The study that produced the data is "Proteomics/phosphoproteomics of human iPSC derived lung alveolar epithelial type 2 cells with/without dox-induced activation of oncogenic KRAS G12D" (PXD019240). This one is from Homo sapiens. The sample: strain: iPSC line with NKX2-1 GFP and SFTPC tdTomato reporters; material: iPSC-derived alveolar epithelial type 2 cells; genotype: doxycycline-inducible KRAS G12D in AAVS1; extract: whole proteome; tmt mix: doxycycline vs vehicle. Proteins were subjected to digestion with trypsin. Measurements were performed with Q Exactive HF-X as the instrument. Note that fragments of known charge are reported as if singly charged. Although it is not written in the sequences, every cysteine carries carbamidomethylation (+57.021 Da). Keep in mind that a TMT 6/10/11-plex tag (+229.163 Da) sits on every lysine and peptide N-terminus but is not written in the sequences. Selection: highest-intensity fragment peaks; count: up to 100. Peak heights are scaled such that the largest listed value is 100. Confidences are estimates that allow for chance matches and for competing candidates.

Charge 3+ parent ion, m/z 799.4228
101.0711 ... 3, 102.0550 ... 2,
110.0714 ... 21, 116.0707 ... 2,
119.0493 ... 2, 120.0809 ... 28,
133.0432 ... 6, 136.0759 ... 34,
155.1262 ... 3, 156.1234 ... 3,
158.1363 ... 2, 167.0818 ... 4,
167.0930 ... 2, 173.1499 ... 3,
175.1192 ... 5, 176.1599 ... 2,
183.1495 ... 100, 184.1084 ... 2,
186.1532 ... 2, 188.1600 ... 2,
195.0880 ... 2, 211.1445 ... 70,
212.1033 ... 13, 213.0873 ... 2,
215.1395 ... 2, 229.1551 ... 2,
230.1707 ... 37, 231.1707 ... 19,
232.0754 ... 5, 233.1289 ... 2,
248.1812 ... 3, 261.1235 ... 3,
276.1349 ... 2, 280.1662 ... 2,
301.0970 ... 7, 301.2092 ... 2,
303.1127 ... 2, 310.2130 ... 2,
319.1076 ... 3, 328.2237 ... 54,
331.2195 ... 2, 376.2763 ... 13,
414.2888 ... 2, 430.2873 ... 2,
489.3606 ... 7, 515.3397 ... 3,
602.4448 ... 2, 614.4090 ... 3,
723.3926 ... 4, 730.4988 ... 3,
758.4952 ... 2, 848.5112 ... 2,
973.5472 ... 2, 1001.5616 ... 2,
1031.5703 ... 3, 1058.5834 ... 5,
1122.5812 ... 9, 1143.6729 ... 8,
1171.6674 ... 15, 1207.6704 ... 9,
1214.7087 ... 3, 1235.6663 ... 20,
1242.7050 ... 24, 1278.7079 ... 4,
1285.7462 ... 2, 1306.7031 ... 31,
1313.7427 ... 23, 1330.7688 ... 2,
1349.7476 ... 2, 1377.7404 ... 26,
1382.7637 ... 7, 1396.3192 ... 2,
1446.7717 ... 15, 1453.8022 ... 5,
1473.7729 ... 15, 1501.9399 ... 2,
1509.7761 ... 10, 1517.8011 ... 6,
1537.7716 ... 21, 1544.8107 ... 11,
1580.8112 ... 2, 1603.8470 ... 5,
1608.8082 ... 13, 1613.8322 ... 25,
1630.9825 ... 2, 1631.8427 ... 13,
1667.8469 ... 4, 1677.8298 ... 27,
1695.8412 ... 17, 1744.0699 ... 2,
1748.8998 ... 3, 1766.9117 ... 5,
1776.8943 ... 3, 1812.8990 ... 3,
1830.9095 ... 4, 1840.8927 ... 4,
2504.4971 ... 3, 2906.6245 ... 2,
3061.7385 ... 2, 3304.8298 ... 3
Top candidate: GKNM[Oxidation]CGLAACASYPIPLV - almost certain
Modifications: oxidation on M4
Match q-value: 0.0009
From protein: Pro-cathepsin H (CTSH, P09668)
Residues: 318-335
Order not shown by the fragments: G1-N3, M4-G6, Y13-I15, L17-V18
Fragment annotation: imm. C(cam) (133.0432) | imm. Y (136.0759) | cleaved tag (230.1707) | y2 (231.1707) | internal CAS-H2O (301.0970) | internal AAC (303.1127) | y3-H2O (310.2130) | internal CAS (319.1076) | y3 (328.2237) | a3 (730.4988) | b3 (758.4952) | b5-CH4SO (1001.5616) | b6-CH4SO (1058.5834) | b6 (1122.5812) | b7-CH4SO (1171.6674) | a7 (1207.6704) | b7 (1235.6663) | b8-CH4SO (1242.7050) | a8 (1278.7079) | b8 (1306.7031) | b9-CH4SO (1313.7427) | a9 (1349.7476) | b9 (1377.7404) | b10-CH4SO (1473.7729) | a10 (1509.7761) | b10 (1537.7716) | b11-CH4SO (1544.8107) | a11 (1580.8112) | b11 (1608.8082) | b12-CH4SO (1631.8427) | a12 (1667.8469) | b12-H2O (1677.8298) | b12 (1695.8412) | b13-H2O (1840.8927)